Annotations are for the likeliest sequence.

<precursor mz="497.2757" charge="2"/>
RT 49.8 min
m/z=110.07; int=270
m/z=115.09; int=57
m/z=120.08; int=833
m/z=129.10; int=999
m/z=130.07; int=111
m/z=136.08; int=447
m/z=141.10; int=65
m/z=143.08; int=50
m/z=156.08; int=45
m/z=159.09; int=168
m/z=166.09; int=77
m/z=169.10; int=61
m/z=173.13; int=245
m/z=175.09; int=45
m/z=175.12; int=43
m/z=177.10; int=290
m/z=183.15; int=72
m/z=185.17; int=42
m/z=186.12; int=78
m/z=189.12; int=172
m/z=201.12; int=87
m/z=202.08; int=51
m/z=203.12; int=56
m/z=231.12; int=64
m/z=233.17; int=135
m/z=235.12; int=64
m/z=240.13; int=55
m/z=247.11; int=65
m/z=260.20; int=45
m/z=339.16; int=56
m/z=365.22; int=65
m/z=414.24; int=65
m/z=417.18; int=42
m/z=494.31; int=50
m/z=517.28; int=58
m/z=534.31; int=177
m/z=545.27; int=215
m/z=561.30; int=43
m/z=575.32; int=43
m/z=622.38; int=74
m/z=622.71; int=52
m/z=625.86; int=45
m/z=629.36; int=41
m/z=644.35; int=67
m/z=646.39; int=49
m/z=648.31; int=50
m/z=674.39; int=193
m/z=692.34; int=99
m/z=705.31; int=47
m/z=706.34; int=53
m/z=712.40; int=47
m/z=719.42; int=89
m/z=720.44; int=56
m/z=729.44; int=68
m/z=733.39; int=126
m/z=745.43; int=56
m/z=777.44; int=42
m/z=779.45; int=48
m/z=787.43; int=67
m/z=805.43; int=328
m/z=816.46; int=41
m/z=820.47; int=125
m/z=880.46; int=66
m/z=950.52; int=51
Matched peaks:
y2 +VA: 189.12
y7: 733.39
y8 +F: 880.46
b5: 575.32
b6 +V: 674.39
b7 +M: 805.43
b7-H2O: 787.43
a2: 233.17
a7: 777.44
KEGV internal: 414.24
EGVM internal: 417.18
immonium F: 120.08
Candidate: LFKEGVMVA
Match confidence: 99%
Close rivals: n/a
Modified residues: none
Formula: C46H76N10O12S
Theoretical neutral mass: 992.5365 Da
Error: +0.4 ppm
Intensity explained: 28%
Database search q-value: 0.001
Residues whose order the peaks leave open: K3-G5, V8-A9

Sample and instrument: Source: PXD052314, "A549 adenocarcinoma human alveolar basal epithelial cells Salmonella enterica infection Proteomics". The study covers Escherichia coli and Homo sapiens. The samples were not digested with a protease. Spectra were acquired by HCD fragmentation; the instrument was Orbitrap Exploris 480.